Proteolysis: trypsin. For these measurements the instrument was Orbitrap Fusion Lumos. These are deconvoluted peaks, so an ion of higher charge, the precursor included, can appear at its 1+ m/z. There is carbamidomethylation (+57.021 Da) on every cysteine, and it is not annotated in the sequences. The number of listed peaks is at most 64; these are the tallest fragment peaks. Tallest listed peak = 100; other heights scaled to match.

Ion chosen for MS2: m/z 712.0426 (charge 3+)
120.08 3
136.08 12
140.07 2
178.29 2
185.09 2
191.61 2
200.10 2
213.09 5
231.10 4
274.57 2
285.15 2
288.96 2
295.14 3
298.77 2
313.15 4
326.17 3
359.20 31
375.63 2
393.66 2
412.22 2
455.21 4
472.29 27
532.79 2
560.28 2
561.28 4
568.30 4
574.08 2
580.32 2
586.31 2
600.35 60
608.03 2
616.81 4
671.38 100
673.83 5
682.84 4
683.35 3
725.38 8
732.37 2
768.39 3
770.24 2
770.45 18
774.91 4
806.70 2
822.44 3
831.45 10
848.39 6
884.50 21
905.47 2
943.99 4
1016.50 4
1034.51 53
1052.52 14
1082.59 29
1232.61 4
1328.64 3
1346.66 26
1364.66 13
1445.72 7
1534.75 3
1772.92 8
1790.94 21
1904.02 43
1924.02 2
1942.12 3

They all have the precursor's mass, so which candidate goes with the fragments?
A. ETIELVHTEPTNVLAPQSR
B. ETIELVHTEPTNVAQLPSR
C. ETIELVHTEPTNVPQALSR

Answer B: ETIELVHTEPTNVAQLPSR. b and y ions matched in the spectrum: 16 for A, 19 for B and 16 for C.

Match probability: 99%
Fragment matches:
internal PS: 185.09
internal AQ: 200.10
b(2)-H2O: 213.09
b(2): 231.10
internal NVA: 285.15
internal PTN-H2O: 295.14
internal PTN: 313.15
b(3)-H2O: 326.17
y(3): 359.20
internal PTNV: 412.22
b(4)-H2O: 455.21
y(4): 472.29
y(10)-H2O++: 532.79
b(5)-H2O: 568.30
b(5): 586.31
y(5): 600.35
b(11)-H2O++: 616.81
y(6): 671.38
b(12)-H2O++: 673.83
b(12)++: 682.84
y(13)++: 725.38
b(13)++: 732.37
y(7): 770.45
y(14)++: 774.91
b(7): 822.44
y(15)++: 831.45
y(8): 884.50
b(8)-H2O: 905.47
b(9)-H2O: 1034.51
b(9): 1052.52
y(10): 1082.59
b(11)-H2O: 1232.61
b(12)-H2O: 1346.66
b(12): 1364.66
b(13)-H2O: 1445.72
y(16)-H2O: 1772.92
y(16): 1790.94
y(17): 1904.02